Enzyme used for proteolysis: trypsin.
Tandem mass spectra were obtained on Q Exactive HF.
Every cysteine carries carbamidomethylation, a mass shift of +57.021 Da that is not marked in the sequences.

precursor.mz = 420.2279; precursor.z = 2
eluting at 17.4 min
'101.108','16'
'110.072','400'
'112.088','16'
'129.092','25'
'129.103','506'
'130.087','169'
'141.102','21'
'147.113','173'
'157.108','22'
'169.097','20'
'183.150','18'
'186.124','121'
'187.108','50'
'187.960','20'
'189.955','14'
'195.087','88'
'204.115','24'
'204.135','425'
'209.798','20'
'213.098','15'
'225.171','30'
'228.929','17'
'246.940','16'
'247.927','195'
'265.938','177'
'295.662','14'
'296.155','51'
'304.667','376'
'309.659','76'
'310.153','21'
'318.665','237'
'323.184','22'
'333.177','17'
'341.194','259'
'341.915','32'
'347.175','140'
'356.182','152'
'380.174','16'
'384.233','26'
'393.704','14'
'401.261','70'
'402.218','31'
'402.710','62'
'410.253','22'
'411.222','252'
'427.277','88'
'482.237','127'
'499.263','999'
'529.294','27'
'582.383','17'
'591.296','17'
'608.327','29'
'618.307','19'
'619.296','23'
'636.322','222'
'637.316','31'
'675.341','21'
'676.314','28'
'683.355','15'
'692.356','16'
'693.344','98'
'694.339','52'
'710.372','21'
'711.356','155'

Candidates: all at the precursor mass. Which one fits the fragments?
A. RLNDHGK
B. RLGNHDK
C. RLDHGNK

Final answer: A, RLNDHGK. Matching b and y ions: 10 for A, 4 for B and 4 for C.

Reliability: 98%
Fragment assignments: y1 (147.113), y2 (204.135), y3 (341.194), y6 (683.355), b3 (384.233), b4 (499.263), b5 (636.322), b5(2+) (318.665), b6 (693.344), b6(2+) (347.175), y1-18 (129.103), y1-17 (130.087), y2-18 (186.124), y2-17 (187.108), y3-18 (323.184), b4-17 (482.237), b5-18 (618.307), b5-17 (619.296), b5-18(2+) (309.659), b5-17(2+) (310.153), b6-17 (676.314), a5 (608.327), precursor-18(2+) (411.222), internal-HG (195.087), imm(K) (101.108), imm(H) (110.072), imm(R-17) (112.088)